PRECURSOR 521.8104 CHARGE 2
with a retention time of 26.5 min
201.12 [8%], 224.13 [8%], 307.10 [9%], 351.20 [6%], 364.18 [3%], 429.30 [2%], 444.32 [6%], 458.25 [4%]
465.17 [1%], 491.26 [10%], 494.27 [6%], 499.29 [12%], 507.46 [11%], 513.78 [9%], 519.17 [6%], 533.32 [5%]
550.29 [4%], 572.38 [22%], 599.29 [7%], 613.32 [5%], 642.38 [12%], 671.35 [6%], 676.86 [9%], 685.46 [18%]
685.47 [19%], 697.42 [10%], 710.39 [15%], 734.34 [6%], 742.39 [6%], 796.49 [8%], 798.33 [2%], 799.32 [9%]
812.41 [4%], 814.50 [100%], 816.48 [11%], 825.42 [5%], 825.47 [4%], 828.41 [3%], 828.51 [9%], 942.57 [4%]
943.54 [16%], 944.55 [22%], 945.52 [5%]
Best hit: VEELQLLAK (prob. 99%)
Modified residues: none | Formula: C47H83N11O15 | Cleavages seen: 6 of 8 | Observed mass: 1041.606 Da
Interpreted peaks: a2+ at 201.12, y4+ at 444.32, y5+ at 572.38, b5+ at 599.29, y6+ at 685.46, y7-H2O+ at 796.49, y7+ at 814.50, b7+ at 825.47, y8+ at 943.54

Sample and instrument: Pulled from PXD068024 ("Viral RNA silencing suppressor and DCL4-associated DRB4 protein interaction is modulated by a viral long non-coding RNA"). The material is from Nicotiana benthamiana. Digestion protease: trypsin.